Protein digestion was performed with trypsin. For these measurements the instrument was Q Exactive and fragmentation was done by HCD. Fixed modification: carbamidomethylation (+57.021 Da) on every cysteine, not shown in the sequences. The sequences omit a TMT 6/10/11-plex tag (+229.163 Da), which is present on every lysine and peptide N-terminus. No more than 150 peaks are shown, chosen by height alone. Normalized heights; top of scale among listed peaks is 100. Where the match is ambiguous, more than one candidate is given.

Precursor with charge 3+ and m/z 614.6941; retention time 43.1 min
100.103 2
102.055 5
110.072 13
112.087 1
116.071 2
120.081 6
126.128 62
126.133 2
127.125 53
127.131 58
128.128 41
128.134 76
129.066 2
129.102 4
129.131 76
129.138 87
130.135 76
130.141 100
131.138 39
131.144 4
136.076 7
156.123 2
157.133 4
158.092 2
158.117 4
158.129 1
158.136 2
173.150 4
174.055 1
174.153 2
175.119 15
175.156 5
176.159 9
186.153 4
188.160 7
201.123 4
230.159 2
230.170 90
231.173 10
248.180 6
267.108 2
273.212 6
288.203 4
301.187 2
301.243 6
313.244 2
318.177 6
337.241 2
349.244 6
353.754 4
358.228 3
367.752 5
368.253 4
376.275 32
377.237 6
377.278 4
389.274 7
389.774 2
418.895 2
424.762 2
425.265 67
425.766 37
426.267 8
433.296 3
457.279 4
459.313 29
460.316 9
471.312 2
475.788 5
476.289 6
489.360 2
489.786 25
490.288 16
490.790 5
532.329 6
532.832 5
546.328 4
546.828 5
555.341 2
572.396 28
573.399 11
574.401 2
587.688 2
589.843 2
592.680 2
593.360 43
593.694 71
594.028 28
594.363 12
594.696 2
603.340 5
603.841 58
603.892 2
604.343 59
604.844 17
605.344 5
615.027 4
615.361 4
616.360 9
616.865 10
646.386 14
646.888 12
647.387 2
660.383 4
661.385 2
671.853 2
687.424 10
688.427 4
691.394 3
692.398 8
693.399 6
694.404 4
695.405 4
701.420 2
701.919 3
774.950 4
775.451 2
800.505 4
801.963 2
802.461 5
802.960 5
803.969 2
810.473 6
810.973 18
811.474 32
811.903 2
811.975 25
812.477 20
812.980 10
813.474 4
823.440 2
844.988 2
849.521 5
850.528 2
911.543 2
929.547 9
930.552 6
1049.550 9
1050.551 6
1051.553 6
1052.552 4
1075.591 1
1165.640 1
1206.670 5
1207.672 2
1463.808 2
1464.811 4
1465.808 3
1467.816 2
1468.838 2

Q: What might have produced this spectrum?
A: FKDELDIM[Oxidation]K
Est. probability: 99%

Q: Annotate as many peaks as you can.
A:
m/z 130.141: tag reporter
m/z 230.170: intact tag
m/z 129.138: tag reporter
m/z 128.134: tag reporter
m/z 129.131: tag reporter
m/z 130.135: tag reporter
m/z 593.694: parent-CH4SO³⁺ isotope
m/z 425.265: b3²⁺
m/z 126.128: tag reporter
m/z 604.343: b6²⁺ isotope
m/z 127.131: tag reporter
m/z 603.841: b6²⁺
m/z 127.125: tag reporter
m/z 593.360: parent-CH4SO³⁺
m/z 128.128: tag reporter
m/z 131.138: tag reporter
m/z 425.766: b3²⁺ isotope
m/z 376.275: y1
m/z 459.313: y2-CH4SO
m/z 572.396: y3-CH4SO
m/z 594.028: parent-CH4SO³⁺ 2nd isotope
m/z 489.786: b4²⁺
m/z 604.844: b6²⁺ 2nd isotope
m/z 490.288: b4²⁺ isotope
m/z 594.363: parent-CH4SO³⁺ 3rd isotope
m/z 573.399: y3-CH4SO isotope
m/z 687.424: y4-CH4SO
m/z 231.173: intact tag isotope
m/z 929.547: y6-CH4SO
m/z 460.316: y2-CH4SO isotope
m/z 426.267: b3²⁺ 2nd isotope
m/z 349.244: a1
m/z 377.237: b1
m/z 120.081: F immonium
m/z 930.552: y6-CH4SO isotope
m/z 849.521: b3
m/z 490.790: b4²⁺ 2nd isotope
m/z 367.752: b2²⁺
m/z 102.055: E immonium
m/z 605.344: b6²⁺ 3rd isotope
m/z 546.828: b5²⁺ isotope
m/z 1206.670: b6
m/z 546.328: b5²⁺
m/z 660.383: b7²⁺
m/z 368.253: b2²⁺ isotope
m/z 377.278: y1 isotope
m/z 131.144: tag reporter
m/z 688.427: y4-CH4SO isotope
m/z 800.505: y5-CH4SO
m/z 1207.672: b6 isotope
m/z 126.133: tag reporter
m/z 850.528: b3 isotope
m/z 574.401: y3-CH4SO 2nd isotope

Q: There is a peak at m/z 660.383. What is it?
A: m/z 660.383 is assigned as b7²⁺, that is, the first 7 residues (FKDELDI), charge 2+.

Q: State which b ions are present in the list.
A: b1, b2, b3, b4, b5, b6 and b7.